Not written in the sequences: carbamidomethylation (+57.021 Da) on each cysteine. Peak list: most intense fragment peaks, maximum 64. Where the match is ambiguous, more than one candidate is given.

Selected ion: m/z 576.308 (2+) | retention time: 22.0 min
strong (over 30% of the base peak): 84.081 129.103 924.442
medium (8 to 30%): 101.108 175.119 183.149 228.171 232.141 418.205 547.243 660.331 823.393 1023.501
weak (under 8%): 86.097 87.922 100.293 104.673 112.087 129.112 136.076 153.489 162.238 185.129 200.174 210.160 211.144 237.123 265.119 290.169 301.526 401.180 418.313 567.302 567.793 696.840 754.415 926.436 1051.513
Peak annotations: 84.08 (imm. K-NH3) | 86.10 (imm. L/I) | 101.11 (a1) | 112.09 (imm. R-NH3) | 129.11 (imm. R) | 136.08 (imm. Y) | 175.12 (y1) | 200.17 (a2) | 210.16 (b2-H2O) | 211.14 (b2-NH3) | 228.17 (b2) | 232.14 (y2) | 265.12 (y5-H2O++) | 401.18 (y4-NH3) | 418.21 (y4) | 547.24 (y5) | 567.30 (parent-H2O++) | 567.79 (parent-NH3++) | 660.33 (y6) | 823.39 (y7) | 924.44 (y8) | 1023.50 (y9)
Peptide call: KVTYIEGEGR
Est. probability: 0.99
Formula: C50H82N14O17
Monoisotopic mass: 1150.5982 Da
Explained intensity: 64%
Protein's organism: Streptomyces peucetius
Precursor neutral mass: 1150.601 Da
Order not fixed by the main ion series: G7-E8

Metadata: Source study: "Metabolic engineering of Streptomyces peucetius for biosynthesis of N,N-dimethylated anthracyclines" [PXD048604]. Organism: Streptomyces peucetius subsp. caesius. Proteins were digested with trypsin. MS/MS on Q Exactive HF, fragmentation by HCD.